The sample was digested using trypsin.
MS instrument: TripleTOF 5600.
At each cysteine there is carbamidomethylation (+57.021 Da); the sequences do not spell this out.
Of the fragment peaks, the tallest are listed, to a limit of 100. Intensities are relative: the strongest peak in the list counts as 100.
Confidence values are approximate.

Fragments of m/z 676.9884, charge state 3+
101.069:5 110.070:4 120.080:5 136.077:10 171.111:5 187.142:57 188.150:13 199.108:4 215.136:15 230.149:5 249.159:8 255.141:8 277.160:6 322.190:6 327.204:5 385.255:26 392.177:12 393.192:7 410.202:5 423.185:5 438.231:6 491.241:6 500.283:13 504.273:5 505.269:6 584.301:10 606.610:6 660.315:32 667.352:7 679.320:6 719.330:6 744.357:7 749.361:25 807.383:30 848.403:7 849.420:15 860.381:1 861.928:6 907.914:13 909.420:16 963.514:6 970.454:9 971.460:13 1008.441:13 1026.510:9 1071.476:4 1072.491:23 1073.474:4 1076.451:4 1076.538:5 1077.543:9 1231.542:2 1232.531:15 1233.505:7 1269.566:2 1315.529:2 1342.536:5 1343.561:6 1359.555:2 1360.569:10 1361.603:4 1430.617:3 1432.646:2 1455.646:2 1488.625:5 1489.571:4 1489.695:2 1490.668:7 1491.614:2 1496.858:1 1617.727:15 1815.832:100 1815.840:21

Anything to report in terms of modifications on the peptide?
No.

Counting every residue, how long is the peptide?
Its length is 16 residues.

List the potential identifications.
TIPTKEQCTYFCDLPR [0.99]

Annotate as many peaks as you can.
187.142 = a2, 660.315 = y5, 807.383 = y6, 385.255 = y3, 215.136 = b2, 500.283 = y4, 907.914 = y14^2, 136.077 = immonium Y, 584.301 = internal PTKEQ, 970.454 = y7, 255.141 = y2-NH3, 120.080 = immonium F, 327.204 = internal PTK, 1342.536 = y10-NH3, 1488.625 = y11, 1071.476 = y8, 1231.542 = y9

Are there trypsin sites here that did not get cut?
The count is 1, after K5.

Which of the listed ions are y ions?
y3, y4, y5, y6, y7, y8, y9, y11 and y14.